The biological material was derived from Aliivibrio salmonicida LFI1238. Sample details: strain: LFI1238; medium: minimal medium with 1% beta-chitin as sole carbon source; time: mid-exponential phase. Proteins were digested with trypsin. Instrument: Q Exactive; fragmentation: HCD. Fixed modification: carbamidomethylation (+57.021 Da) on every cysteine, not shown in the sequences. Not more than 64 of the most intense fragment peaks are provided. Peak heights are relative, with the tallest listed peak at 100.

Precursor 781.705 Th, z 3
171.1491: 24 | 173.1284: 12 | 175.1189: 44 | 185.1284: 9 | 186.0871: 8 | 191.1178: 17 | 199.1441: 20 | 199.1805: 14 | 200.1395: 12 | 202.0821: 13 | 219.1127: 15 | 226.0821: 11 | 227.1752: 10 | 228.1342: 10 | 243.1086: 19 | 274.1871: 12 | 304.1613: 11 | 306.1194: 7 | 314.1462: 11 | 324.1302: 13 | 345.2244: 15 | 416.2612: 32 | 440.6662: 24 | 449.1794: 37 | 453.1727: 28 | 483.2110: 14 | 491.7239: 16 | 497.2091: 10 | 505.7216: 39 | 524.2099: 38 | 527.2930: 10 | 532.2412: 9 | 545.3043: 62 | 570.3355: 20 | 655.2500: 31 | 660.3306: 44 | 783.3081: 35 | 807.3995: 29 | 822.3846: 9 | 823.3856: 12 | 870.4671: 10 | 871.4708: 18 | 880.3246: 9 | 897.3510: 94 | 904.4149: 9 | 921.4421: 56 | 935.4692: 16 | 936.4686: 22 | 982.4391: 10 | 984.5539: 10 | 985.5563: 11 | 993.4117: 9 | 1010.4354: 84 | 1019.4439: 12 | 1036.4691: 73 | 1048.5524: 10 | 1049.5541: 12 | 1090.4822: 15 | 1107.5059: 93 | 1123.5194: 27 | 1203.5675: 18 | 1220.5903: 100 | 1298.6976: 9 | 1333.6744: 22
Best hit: ADHEAMQNLILADNFDEAAVR
Confidence: 0.99
Mods: none; Theoretical neutral mass: 2342.0961 Da; Share of listed intensity explained: 78%; Bond coverage: 18 of 20; Protein: Periplasmic protein CpxP (VSAL_I2796, B6EN62); Residues: 99-119; Taxon: Aliivibrio salmonicida; Precursor neutral mass: 2342.093 Da
Interpreted peaks:
171.1491: 24 [unassigned] | 173.1284: 12 [unassigned] | 175.1189: 44 [y1] | 185.1284: 9 [int. LA] | 186.0871: 8 [unassigned] | 191.1178: 17 [unassigned] | 199.1441: 20 [unassigned] | 199.1805: 14 [int. LI-CO] | 200.1395: 12 [int. NL-CO] | 202.0821: 13 [unassigned] | 219.1127: 15 [unassigned] | 226.0821: 11 [unassigned] | 227.1752: 10 [int. LI] | 228.1342: 10 [int. NL] | 243.1086: 19 [int. QN] | 274.1871: 12 [y2] | 304.1613: 11 [unassigned] | 306.1194: 7 [b3-H2O] | 314.1462: 11 [unassigned] | 324.1302: 13 [b3] | 345.2244: 15 [y3] | 416.2612: 32 [y4] | 440.6662: 24 [b8-NH3^2] | 449.1794: 37 [b8^2] | 453.1727: 28 [b4] | 483.2110: 14 [unassigned] | 491.7239: 16 [unassigned] | 497.2091: 10 [b9-NH3^2] | 505.7216: 39 [b9^2] | 524.2099: 38 [b5] | 527.2930: 10 [y5-H2O] | 532.2412: 9 [unassigned] | 545.3043: 62 [y5] | 570.3355: 20 [unassigned] | 655.2500: 31 [b6] | 660.3306: 44 [y6] | 783.3081: 35 [b7] | 807.3995: 29 [y7] | 822.3846: 9 [unassigned] | 823.3856: 12 [unassigned] | 870.4671: 10 [unassigned] | 871.4708: 18 [unassigned] | 880.3246: 9 [b8-NH3] | 897.3510: 94 [b8] | 904.4149: 9 [y8-NH3] | 921.4421: 56 [y8] | 935.4692: 16 [unassigned] | 936.4686: 22 [unassigned] | 982.4391: 10 [a9] | 984.5539: 10 [unassigned] | 985.5563: 11 [unassigned] | 993.4117: 9 [b9-NH3] | 1010.4354: 84 [b9] | 1019.4439: 12 [y9-NH3] | 1036.4691: 73 [y9] | 1048.5524: 10 [unassigned] | 1049.5541: 12 [unassigned] | 1090.4822: 15 [y10-NH3] | 1107.5059: 93 [y10] | 1123.5194: 27 [b10] | 1203.5675: 18 [y11-NH3] | 1220.5903: 100 [y11] | 1298.6976: 9 [unassigned] | 1333.6744: 22 [y12]